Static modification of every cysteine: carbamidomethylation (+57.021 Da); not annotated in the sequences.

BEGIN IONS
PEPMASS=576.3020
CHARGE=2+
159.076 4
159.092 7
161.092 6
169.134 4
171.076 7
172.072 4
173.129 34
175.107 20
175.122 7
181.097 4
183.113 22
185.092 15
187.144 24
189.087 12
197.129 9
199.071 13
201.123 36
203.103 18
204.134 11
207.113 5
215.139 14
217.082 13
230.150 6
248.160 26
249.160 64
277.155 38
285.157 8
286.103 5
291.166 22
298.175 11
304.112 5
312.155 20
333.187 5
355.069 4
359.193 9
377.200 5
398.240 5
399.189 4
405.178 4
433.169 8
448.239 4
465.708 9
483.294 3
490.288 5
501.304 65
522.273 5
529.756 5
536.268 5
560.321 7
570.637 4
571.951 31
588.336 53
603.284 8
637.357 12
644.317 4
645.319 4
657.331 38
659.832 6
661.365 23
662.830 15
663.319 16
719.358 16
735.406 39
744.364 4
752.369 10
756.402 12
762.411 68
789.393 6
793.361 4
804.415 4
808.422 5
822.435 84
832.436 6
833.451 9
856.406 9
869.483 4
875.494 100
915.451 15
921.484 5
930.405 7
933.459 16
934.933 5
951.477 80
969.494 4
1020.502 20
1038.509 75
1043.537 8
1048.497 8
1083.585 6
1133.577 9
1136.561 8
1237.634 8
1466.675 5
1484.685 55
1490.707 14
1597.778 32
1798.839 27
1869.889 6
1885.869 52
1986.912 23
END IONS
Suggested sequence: LSESFSPLSGK
Confidence: confident, 99%
Chemical formula: C51H82N12O18; Calculated mass: 1150.5870 Da; Explained intensity: 35%; Bond coverage: 8 of 10; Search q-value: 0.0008; Protein: ornithine carbamoyltransferase (NEMVEDRAFT_v1g182282, A7RV06); Location: 85-95; Cleavage: one end was not made by the enzyme; Order not fixed by the main ion series: P7-L8, G10-K11
Peaks accounted for: 173.129 = a2; 183.113 = b2-18; 201.123 = b2; 204.134 = y2; 286.103 = internal SES-18; 291.166 = y3; 298.175 = internal SPL; 304.112 = internal SES; 312.155 = b3-18; 399.189 = b4-18; 483.294 = y5-18; 501.304 = y5; 588.336 = y6; 735.406 = y7; 822.435 = y8; 933.459 = y9-18; 951.477 = y9; 1020.502 = y10-18; 1038.509 = y10

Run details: The sample is from Nematostella vectensis. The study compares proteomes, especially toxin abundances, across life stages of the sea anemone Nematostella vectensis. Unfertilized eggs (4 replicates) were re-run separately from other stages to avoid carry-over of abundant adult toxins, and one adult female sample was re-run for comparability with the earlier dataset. Proteins were digested with trypsin. Data acquired on Q Exactive. Processing: isotope clusters collapsed and converted to charge 1; other peaks left as measured.